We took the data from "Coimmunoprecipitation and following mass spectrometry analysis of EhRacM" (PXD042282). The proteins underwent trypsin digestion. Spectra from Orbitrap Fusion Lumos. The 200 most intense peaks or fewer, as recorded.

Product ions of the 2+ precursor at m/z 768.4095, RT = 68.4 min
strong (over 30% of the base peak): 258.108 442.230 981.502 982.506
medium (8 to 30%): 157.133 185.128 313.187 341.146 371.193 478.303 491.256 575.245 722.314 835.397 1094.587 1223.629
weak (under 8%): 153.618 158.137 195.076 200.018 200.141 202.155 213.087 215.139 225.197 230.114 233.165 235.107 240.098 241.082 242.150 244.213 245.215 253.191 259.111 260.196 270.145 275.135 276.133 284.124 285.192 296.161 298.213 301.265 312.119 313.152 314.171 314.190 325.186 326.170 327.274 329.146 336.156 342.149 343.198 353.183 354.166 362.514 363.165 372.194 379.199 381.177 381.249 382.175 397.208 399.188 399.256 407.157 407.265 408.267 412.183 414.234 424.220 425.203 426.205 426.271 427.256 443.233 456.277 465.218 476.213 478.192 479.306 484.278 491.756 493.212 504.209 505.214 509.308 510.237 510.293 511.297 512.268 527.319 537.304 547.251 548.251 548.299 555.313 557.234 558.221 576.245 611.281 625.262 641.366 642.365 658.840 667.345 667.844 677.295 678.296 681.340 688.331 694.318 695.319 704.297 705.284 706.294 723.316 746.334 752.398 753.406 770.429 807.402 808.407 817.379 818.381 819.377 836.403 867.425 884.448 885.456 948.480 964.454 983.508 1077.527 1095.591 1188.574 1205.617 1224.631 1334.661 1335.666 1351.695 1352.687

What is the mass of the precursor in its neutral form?
The value is 1534.804 Da, the product of (m/z − 1.00728) and 2.

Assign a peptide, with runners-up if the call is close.
ALQEIPDQYAFIK, secure

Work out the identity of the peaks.
y8 = 981.502, b4 = 442.230, y8 isotope = 982.506, internal QE = 258.108, b3 = 313.187, internal PDQYAF = 722.314, a2 = 157.133, internal LQE = 371.193, b2 = 185.128, y9 = 1094.587, internal PDQ = 341.146, internal PDQYA = 575.245, y10 = 1223.629, y4 = 478.303, y8^2+ = 491.256, y3 = 407.265, internal QE-CO = 230.114, internal PDQY = 504.209, b4 isotope = 443.233, y9 isotope = 1095.591, internal PDQYAF isotope = 723.316, internal QE-H2O = 240.098, internal LQ = 242.150, a4 = 414.234, y10 isotope = 1224.631, y5 = 641.366, y11-H2O^2+ = 667.345, internal LQE-H2O = 353.183, a5 = 527.319, internal PD = 213.087, b4-NH3 = 425.203, y7 = 884.448, y8 2nd isotope = 983.508, internal PDQYA isotope = 576.245, y2 = 260.196, b4-H2O = 424.220, b5 = 555.313, internal QE isotope = 259.111, y11-H2O^2+ isotope = 667.844, internal IPD = 326.170, y6-NH3 = 752.398, y10-H2O = 1205.617, y11-NH3 = 1334.661, y8^2+ isotope = 491.756, internal YAF = 382.175, b3 isotope = 314.190, internal LQE isotope = 372.194, y11 = 1351.695, y4 isotope = 479.306, y5 isotope = 642.365, y11-NH3 isotope = 1335.666, internal QYAF = 510.237, a3 = 285.192, internal DQYA = 478.192, y11 isotope = 1352.687, internal LQEI = 484.278, internal QYA = 363.165, b5-H2O = 537.304, y7 isotope = 885.456, a2 isotope = 158.137, internal PDQY isotope = 505.214, b3-NH3 = 296.161, y3 isotope = 408.267, y7-NH3 = 867.425, internal PDQ isotope = 342.149, y6-NH3 isotope = 753.406, b4-NH3 isotope = 426.205, internal YA = 235.107, internal DQY = 407.157

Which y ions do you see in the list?
y2, y3, y4, y5, y7, y8, y9, y10 and y11.